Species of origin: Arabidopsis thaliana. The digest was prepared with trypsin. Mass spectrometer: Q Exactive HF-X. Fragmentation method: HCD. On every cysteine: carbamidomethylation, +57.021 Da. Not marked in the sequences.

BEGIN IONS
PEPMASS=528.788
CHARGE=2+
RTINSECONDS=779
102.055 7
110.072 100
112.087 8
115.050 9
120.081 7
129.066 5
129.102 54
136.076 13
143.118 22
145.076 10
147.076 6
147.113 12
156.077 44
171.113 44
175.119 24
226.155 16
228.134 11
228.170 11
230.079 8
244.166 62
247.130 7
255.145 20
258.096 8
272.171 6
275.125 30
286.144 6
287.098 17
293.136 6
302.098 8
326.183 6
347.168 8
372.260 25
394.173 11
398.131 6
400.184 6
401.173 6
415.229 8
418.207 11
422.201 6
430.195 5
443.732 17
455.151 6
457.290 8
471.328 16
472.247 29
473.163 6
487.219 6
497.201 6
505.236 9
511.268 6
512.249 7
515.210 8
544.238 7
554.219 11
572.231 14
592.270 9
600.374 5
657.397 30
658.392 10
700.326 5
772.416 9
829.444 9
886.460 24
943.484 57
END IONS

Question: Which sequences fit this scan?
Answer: LGGGDGEVKPK, 99%

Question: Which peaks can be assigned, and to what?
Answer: 244.166 = y2+, 943.484 = y10+, 129.102 = y1-H2O+, 171.113 = b2+, 657.397 = y6+, 472.247 = y10++, 372.260 = y3+, 886.460 = y9+, 143.118 = a2+, 443.732 = y9++, 287.098 = internal GGGD, 471.328 = y4+, 226.155 = y2-H2O+, 147.113 = y1+, 228.134 = b3+, 772.416 = y7+, 829.444 = y8+, 302.098 = internal DGE, 415.229 = y8++, 230.079 = internal GGD, 102.055 = imm E, 400.184 = b5+, 600.374 = y5+

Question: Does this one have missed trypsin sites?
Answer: It has none.

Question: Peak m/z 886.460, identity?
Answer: What appears at m/z 886.460 is y9+, namely the last 9 residues (GGDGEVKPK), charge 1+.